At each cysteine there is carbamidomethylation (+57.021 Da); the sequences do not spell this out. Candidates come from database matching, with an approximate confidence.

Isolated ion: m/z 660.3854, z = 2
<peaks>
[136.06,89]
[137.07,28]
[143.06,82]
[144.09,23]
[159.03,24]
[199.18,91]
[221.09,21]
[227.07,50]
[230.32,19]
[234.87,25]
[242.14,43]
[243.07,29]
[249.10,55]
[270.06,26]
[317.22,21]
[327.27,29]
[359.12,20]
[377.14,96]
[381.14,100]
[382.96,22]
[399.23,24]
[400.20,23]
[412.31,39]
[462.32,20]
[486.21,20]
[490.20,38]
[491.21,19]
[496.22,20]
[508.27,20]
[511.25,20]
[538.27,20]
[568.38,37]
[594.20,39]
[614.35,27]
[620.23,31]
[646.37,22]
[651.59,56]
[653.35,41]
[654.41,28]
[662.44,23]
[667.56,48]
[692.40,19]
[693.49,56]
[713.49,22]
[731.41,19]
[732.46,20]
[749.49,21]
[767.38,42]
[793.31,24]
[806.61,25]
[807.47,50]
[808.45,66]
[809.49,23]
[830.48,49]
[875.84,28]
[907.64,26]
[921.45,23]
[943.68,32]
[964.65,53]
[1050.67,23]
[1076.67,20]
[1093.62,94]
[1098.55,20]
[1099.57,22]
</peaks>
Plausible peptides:
  LLEGTIVNVPEK[Label:13C(6)15N(2)], probability 99%
Modifications: a heavy SILAC label on K12
Monoisotopic mass: 1318.7588 Da
Share of listed intensity explained: 29%
Protein match: ATP-dependent clpX-like chaperone, mitochondrial (CLPX, O76031)
Precursor neutral mass: 1318.756 Da
Order not shown by the fragments: N8-V9, P10-K12
Interpreted peaks:
<peaks>
[136.06,89] = ?
[137.07,28] = ?
[143.06,82] = ?
[144.09,23] = ?
[159.03,24] = ?
[199.18,91] = a2
[221.09,21] = ?
[227.07,50] = b2
[230.32,19] = ?
[234.87,25] = ?
[242.14,43] = ?
[243.07,29] = ?
[249.10,55] = ?
[270.06,26] = ?
[317.22,21] = ?
[327.27,29] = ?
[359.12,20] = ?
[377.14,96] = ?
[381.14,100] = y3
[382.96,22] = ?
[399.23,24] = ?
[400.20,23] = ?
[412.31,39] = ?
[462.32,20] = y4-H2O
[486.21,20] = a5
[490.20,38] = ?
[491.21,19] = ?
[496.22,20] = b5-H2O
[508.27,20] = ?
[511.25,20] = ?
[538.27,20] = ?
[568.38,37] = ?
[594.20,39] = y5
[614.35,27] = ?
[620.23,31] = ?
[646.37,22] = ?
[651.59,56] = p-H2O++
[653.35,41] = ?
[654.41,28] = ?
[662.44,23] = ?
[667.56,48] = ?
[692.40,19] = ?
[693.49,56] = y6
[713.49,22] = ?
[731.41,19] = ?
[732.46,20] = ?
[749.49,21] = ?
[767.38,42] = ?
[793.31,24] = ?
[806.61,25] = y7
[807.47,50] = ?
[808.45,66] = ?
[809.49,23] = ?
[830.48,49] = ?
[875.84,28] = ?
[907.64,26] = y8
[921.45,23] = b9-H2O
[943.68,32] = ?
[964.65,53] = y9
[1050.67,23] = ?
[1076.67,20] = ?
[1093.62,94] = y10
[1098.55,20] = ?
[1099.57,22] = ?
</peaks>

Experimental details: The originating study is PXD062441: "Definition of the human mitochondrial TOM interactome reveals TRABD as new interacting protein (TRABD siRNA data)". Origin (species): Homo sapiens. Conditions of this sample: strain: HEK293 Flp-In T-REx; material: whole cell lysate; medium: SILAC DMEM high glucose with 10% dialyzed FBS; time: 72 h after siRNA transfection; silac mix: TRABD siRNA versus non-targeting siRNA. Enzymatic digestion was performed using trypsin. Recorded with HCD fragmentation (instrument: Orbitrap Ascend). Fragment tolerance: 0.5 m/z.